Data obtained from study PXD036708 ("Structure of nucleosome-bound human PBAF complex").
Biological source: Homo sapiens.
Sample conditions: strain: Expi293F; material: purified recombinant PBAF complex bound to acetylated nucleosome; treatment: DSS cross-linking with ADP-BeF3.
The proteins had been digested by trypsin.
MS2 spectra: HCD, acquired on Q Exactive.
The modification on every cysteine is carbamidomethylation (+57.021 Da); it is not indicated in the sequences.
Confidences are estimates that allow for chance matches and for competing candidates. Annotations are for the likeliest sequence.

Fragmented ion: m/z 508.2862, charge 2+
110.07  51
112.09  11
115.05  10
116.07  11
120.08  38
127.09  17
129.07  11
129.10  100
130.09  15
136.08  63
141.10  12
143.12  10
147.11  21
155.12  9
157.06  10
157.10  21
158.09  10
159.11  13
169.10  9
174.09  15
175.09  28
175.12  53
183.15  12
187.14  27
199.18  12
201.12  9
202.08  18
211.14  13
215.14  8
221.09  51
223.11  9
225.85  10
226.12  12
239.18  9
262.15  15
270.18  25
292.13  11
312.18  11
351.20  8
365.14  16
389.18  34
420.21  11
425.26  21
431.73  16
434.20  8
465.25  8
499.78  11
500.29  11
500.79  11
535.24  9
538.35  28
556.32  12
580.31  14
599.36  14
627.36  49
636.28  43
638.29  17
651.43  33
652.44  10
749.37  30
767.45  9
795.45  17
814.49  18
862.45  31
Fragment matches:
136.08 → imm Y
175.12 → y1
110.07 → imm H
651.43 → y5
538.35 → y4
425.26 → y3
202.08 → b2
814.49 → y6
365.14 → b3
174.09 → a2
112.09 → imm R-NH3
312.18 → y2
158.09 → y1-NH3
Matches:
- NSYLILHR | 0.99
Modifications: none | Bonds covered: 6 of 7 | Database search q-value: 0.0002 | From protein: Zinc finger protein with KRAB and SCAN domains 1 (ZKSCAN1, P17029) | Location: 501-508 | Taxon: Homo sapiens | Order not shown by the fragments: N1-S2